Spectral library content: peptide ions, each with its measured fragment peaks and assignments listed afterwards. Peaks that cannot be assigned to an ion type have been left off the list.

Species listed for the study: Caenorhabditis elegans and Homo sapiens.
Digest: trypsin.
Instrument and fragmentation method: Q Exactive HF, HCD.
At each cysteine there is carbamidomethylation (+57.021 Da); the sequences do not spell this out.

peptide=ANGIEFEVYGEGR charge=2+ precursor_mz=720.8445
102.056[129] "E immonium"
120.081[587] "F immonium"
136.076[388] "Y immonium"
143.118[196] "int GI-CO"
158.093[91] "a2"
169.060[161] "b2-NH3"
171.113[176] "int GI"
172.072[117] "int NG"
175.120[263] "y1"
186.088[449] "b2"
225.099[166] "b3-H2O"
226.083[78] "b3-NH3"
232.140[357] "y2"
243.109[910] "b3"
249.125[100] "int EF-CO"
277.118[178] "int EF"
285.156[90] "int NGI"
339.167[133] "b4-NH3"
418.205[309] "y4"
581.270[505] "y5"
680.336[434] "y6"
809.381[424] "y7"
956.449[700] "y8"
1067.481[179] "y9-H2O"
1085.491[999] "y9"
1198.579[97] "y10"
1255.603[213] "y11"
ID confidence: 99%

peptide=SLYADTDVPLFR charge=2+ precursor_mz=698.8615
112.087[23] "R-NH3 immonium"
120.081[186] "F immonium"
136.076[999] "Y immonium"
169.134[30] "int VP-CO"
173.129[563] "a2"
175.119[177] "y1"
183.149[110] "int PL-CO"
197.129[28] "int VP"
199.072[29] "int DT-H2O"
201.124[315] "b2"
207.113[183] "int YA-CO"
211.144[105] "int PL"
217.081[49] "int DT"
235.108[103] "int YA"
305.161[23] "y2-NH3"
350.134[88] "int YAD"
364.187[101] "b3"
515.300[89] "y4-NH3"
532.325[281] "y4"
631.393[337] "y5"
746.420[90] "y6"
847.467[148] "y7"
962.497[196] "y8"
1015.515[29] "y9-H2O"
1033.535[214] "y9"
1196.587[100] "y10"
ID confidence: 99%

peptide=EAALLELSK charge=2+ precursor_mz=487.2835
84.045[107] "E-H2O immonium"
84.081[158] "K-NH3 immonium"
86.097[999] "L/I immonium"
102.055[153] "a1"
129.102[207] "y1-H2O"
130.086[117] "y1-NH3"
147.113[211] "y1"
173.092[116] "a2"
183.076[54] "b2-H2O"
201.089[54] "b2"
216.134[32] "y2-H2O"
234.145[132] "y2"
272.127[24] "b3"
347.230[92] "y3"
356.221[35] "int LLE"
367.198[29] "b4-H2O"
458.259[32] "y4-H2O"
476.271[69] "y4"
589.357[139] "y5"
702.441[34] "y6"
773.480[33] "y7"
ID confidence: 99%

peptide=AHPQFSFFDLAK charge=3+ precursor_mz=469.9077
110.072[97] "H immonium"
120.081[999] "F immonium"
129.102[124] "y1-H2O"
130.087[84] "y1-NH3"
147.113[152] "y1"
181.108[33] "a2"
198.124[26] "int PQ-CO"
200.139[27] "y2-H2O"
201.123[135] "y2-NH3"
209.104[214] "b2"
218.150[117] "y2"
226.119[187] "int PQ"
229.119[54] "int DL"
263.102[54] "int FD"
300.156[24] "int DLA"
306.155[25] "b3"
331.235[87] "y3"
373.188[59] "int PQF"
376.189[41] "int FDL"
410.171[80] "int FFD"
434.214[106] "b4"
446.261[98] "y4"
460.220[27] "int PQFS"
581.284[65] "b5"
593.329[130] "y5"
650.304[29] "b6-H2O"
668.316[24] "b6"
740.396[54] "y6"
ID confidence: 99%

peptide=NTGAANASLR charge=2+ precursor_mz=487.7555
74.061[244] "T immonium"
86.097[760] "L/I immonium"
87.056[261] "a1"
101.071[239] "int GA-CO"
129.066[284] "int GA"
131.082[104] "int TG-CO"
143.082[437] "int AA"
158.092[131] "y1-NH3"
159.077[289] "int TG"
175.119[573] "y1"
188.103[728] "a2"
198.087[186] "b2-H2O"
199.072[131] "b2-NH3"
201.123[206] "int SL"
216.098[710] "b2"
230.113[108] "int TGA"
255.109[197] "b3-H2O"
256.091[107] "b3-NH3"
271.176[116] "y2-NH3"
273.120[177] "b3"
288.203[105] "y2"
358.208[88] "y3-NH3"
375.236[190] "y3"
446.274[256] "y4"
543.290[111] "y5-NH3"
560.316[348] "y5"
614.322[93] "y6-NH3"
631.354[530] "y6"
702.390[285] "y7"
759.413[999] "y8"
ID confidence: 99%